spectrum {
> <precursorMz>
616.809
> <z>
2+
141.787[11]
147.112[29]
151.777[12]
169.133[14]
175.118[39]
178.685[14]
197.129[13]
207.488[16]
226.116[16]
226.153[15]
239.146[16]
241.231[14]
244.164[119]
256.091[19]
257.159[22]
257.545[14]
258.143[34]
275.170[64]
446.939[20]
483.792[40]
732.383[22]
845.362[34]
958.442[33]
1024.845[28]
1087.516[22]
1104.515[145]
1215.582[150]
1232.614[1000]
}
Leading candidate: KNEESQEIQK (very high)
Modified residues: none; Share of listed intensity explained: 20%; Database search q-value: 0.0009; Protein's organism: Homo sapiens; Order taken from the database: N2-E4, S5-E7
Peaks accounted for: y1 at 147.112; b2-NH3 at 226.116; y2-H2O at 257.159; y2-NH3 at 258.143; y2 at 275.170; y6 at 732.383; b7 at 845.362; b8 at 958.442; y9 at 1104.515

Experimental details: The sample derives from Homo sapiens. HCT116 cells, doxorubicin 1 µM and biotin 50 µM for 24 h, RIPA lysis, streptavidin bead enrichment of biotinylated proteins, on-bead trypsin digestion, label-free LC-MS/MS on Q Exactive (HCD). Conditions of this sample: strain: HCT116; material: cells; treatment: doxorubicin and biotin; dose: doxorubicin 1 µM; biotin 50 µM; time: 24 h; medium: McCoy's 5A with dialyzed FBS; extract: streptavidin enrichment of biotinylated proteins. Proteolytic enzyme: trypsin. Measured on Q Exactive. Note that fragments of known charge are reported as if singly charged.